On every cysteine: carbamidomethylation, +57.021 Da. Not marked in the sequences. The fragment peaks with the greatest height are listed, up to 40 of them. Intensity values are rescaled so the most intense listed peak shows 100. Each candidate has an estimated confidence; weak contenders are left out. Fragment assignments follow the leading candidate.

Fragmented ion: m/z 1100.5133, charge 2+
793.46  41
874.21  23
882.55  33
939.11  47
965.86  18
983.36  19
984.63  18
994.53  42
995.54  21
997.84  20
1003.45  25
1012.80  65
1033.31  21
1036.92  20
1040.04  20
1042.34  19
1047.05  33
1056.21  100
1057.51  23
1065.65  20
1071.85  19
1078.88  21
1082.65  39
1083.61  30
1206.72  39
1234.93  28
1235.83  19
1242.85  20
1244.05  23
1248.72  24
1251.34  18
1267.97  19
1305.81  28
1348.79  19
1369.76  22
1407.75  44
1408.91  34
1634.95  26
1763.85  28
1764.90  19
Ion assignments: 793.46 (y7+); 882.55 (b16++); 939.11 (b17++); 994.53 (b9+); 995.54 (b9+ M+1); 1012.80 (b18++); 1056.21 (b19++); 1206.72 (y11+); 1305.81 (y12+); 1407.75 (b13+); 1408.91 (b13+ M+1); 1634.95 (b15+); 1763.85 (b16+); 1764.90 (b16+ M+1)
Possible identities:
1. GVEMDAYEVGQEVKVEIFSA: 0.90
Molecular formula: C97H150N22O34S
Monoisotopic mass: 2199.0406 Da
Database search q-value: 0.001
From protein: Large ribosomal subunit protein uL3 (rplC, P42920)
Residues: 85-104
Organism: Bacillus subtilis
Measured neutral mass: 2199.012 Da
Peptide ends: one end was not made by the enzyme

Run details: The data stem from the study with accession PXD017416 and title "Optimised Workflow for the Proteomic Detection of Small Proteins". Sample origin: Bacillus subtilis subsp. subtilis str. 168. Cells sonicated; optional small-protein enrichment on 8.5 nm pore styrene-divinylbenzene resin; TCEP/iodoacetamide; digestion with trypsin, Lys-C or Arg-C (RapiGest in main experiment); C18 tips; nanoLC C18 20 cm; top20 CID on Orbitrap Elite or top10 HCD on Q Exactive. Sample details: strain: 168 trp+; material: cells (intracellular proteins); extract: Arg-C digest; method: LTQ Orbitrap Elite, CID. Digestion was done with trypsin. The technique used to fragment the peptides was CID. The fragment scans are low resolution (about ±0.5 m/z).